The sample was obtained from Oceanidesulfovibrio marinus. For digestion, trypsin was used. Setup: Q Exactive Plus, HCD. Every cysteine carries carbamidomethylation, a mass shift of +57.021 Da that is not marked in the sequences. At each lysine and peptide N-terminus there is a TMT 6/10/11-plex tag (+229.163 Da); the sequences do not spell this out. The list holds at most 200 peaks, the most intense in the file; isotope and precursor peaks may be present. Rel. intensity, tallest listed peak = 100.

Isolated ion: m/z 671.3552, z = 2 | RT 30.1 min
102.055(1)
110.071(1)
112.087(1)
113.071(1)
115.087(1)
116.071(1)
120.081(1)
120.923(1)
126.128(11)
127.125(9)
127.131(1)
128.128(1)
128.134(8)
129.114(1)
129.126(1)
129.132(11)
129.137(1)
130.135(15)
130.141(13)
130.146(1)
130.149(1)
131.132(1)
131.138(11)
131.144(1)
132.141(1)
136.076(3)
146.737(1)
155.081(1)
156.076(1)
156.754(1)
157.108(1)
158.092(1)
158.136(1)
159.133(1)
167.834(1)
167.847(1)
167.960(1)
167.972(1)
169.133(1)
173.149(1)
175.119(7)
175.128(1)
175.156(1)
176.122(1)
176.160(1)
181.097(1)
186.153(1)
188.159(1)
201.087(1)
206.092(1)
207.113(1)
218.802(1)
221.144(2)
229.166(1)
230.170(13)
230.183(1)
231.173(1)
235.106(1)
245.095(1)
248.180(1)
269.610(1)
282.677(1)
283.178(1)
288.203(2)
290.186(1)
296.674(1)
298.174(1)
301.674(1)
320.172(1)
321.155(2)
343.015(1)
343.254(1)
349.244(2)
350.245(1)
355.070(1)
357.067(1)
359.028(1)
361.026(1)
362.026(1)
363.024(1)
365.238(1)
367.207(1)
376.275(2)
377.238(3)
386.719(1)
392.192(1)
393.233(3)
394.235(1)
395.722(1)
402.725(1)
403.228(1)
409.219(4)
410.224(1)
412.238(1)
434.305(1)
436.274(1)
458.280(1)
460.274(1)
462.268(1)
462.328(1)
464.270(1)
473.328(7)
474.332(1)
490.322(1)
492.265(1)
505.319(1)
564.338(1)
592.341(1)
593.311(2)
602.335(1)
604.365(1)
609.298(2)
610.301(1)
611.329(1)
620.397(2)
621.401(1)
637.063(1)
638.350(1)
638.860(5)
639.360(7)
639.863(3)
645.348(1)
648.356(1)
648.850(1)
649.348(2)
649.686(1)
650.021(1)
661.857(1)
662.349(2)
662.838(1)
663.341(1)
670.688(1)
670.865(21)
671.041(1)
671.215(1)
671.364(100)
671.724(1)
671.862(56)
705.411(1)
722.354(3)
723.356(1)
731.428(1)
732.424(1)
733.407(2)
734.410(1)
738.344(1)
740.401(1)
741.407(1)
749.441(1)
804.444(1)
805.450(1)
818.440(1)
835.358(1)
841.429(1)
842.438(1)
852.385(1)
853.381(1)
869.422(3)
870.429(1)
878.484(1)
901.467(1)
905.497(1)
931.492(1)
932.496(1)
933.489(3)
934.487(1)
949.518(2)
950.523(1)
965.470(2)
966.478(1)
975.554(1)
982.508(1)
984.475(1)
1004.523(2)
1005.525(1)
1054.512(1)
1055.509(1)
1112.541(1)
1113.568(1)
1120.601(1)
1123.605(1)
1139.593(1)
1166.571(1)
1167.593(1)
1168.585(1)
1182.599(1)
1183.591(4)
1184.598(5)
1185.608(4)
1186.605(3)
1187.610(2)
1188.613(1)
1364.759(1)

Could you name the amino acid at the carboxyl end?
The residue is arginine (R).

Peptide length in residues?
9 residues.

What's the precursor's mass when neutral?
Multiplying (m/z − 1.00728) by 2 gives a neutral mass of 1340.696 Da.

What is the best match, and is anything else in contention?
FINEAEAYR (confidence 99%)

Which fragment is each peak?
175.119 = y1, 409.219 = y3, 609.298 = y5, 738.344 = y6, 852.385 = y7, 965.470 = y8, 377.238 = b1, 490.322 = b2, 604.365 = b3, 733.407 = b4, 804.444 = b5, 933.489 = b6, 1004.523 = b7, 1167.593 = b8, 157.108 = y1-H2O, 158.092 = y1-NH3, 320.172 = y2-H2O, 321.155 = y2-NH3, 392.192 = y3-NH3, 835.358 = y7-NH3, 349.244 = a1, 462.328 = a2, 705.411 = a4, 905.497 = a6, 1139.593 = a8, 662.349 = prec-H2O++, 662.838 = prec-NH3++, 102.055 = immonium E, 112.087 = immonium R-NH3, 120.081 = immonium F, 129.114 = immonium R, 136.076 = immonium Y, 230.170 = tag ion, 126.128 = tag reporter, 127.125 = tag reporter, 127.131 = tag reporter, 128.128 = tag reporter, 128.134 = tag reporter, 129.126 = tag reporter, 129.132 = tag reporter, 129.137 = tag reporter, 130.135 = tag reporter, 130.141 = tag reporter, 130.146 = tag reporter, 131.132 = tag reporter, 131.138 = tag reporter, 131.144 = tag reporter, 132.141 = tag reporter isotope, 176.122 = y1 isotope, 231.173 = tag ion isotope, 350.245 = a1 isotope, 410.224 = y3 isotope, 610.301 = y5 isotope, 663.341 = prec-NH3++ isotope, 734.410 = b4 isotope, 805.450 = b5 isotope, 853.381 = y7 isotope, 934.487 = b6 isotope, 966.478 = y8 isotope, 1005.525 = b7 isotope